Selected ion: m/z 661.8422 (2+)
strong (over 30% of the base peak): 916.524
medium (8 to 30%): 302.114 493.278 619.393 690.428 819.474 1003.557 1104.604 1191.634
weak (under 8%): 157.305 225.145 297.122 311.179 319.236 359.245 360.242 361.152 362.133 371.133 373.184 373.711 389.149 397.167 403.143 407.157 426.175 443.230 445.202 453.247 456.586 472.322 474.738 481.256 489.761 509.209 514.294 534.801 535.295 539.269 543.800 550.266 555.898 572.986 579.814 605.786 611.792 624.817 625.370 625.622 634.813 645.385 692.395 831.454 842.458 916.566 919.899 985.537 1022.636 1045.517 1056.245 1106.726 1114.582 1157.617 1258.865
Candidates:
* MSTSPEAFLALR - almost certain, 99%
Modifications: none; Molecular formula: C58H95N15O18S; Mass error: -0.1 ppm; Share of listed intensity explained: 65%; Bonds covered: 9 of 11; Source protein: DNA-dependent protein kinase catalytic subunit (PRKDC, P78527); Residues: 3890-3901; Observed mass: 1321.670 Da; Order not fixed by the main ion series: A10-R12
Peak assignments: 302.114 is b3-H2O+; 359.245 is y3+; 389.149 is b4-H2O+; 407.157 is b4+; 472.322 is y4+; 493.278 is y9-H2O++; 543.800 is y10-H2O++; 619.393 is y5+; 690.428 is y6+; 819.474 is y7+; 916.524 is y8+; 985.537 is y9-H2O+; 1003.557 is y9+; 1104.604 is y10+; 1191.634 is y11+

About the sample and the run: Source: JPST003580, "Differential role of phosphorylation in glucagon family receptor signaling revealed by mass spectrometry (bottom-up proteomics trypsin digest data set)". Origin (species): Homo sapiens. The study asks which C-terminal tail residues of glucagon-family class B1 GPCRs (GCGR, GIPR, GLP-1R) become phosphorylated after agonist stimulation. In this bottom-up dataset, HEK293-derived cells transiently expressing FLAG-tagged GCGR or GIPR were stimulated for 10 min with 1 µM native peptide agonist or DMSO vehicle. In a further GCGR experiment, cells were treated with a biotinylated agonist or antagonist and the receptor was enriched on streptavidin. Receptors were immunoprecipitated or enriched and digested with trypsin for phosphopeptide quantification. The sample: strain: FreeStyle 293-F; material: cells; treatment: biotinylated GCGR agonist; dose: 1 µM; time: 10 min. The digestion used trypsin.